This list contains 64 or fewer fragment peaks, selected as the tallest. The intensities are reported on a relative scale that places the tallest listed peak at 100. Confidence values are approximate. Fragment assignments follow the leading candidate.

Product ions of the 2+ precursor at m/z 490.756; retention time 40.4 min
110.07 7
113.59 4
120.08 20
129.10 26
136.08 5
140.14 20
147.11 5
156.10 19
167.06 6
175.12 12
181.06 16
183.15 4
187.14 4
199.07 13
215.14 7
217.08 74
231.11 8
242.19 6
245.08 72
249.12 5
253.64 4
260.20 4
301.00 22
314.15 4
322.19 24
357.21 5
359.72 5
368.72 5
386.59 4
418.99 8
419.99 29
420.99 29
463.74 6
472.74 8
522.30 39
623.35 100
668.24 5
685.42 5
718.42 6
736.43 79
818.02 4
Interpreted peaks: y4 623.35, y5 736.43, a2 217.08, b2 245.08, y3 522.30, y2 322.19, F immonium 120.08, y1 175.12, internal LT 215.14, y5-H2O 718.42, y5++ 368.72, y5-H2O++ 359.72, internal LT-CO 187.14
Ranking:
* DELTK[+72.0211]FR: 90%
Modified residues: lactylation on K5 | Formula: C43H69N11O15 | Monoisotopic mass: 979.4975 Da | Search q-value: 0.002 | Residues the ladder does not order: D1-E2

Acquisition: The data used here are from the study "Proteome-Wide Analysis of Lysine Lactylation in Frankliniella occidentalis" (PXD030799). Sampled organism(s): Frankliniella sp. BIOUG14947-G11. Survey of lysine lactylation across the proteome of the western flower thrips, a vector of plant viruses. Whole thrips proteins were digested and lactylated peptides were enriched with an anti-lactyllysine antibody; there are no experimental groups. Sample conditions: material: whole insect; extract: anti-lactyllysine immunoaffinity enrichment. Digestion: trypsin. Fragmentation was carried out by HCD, with Q Exactive HF as the instrument.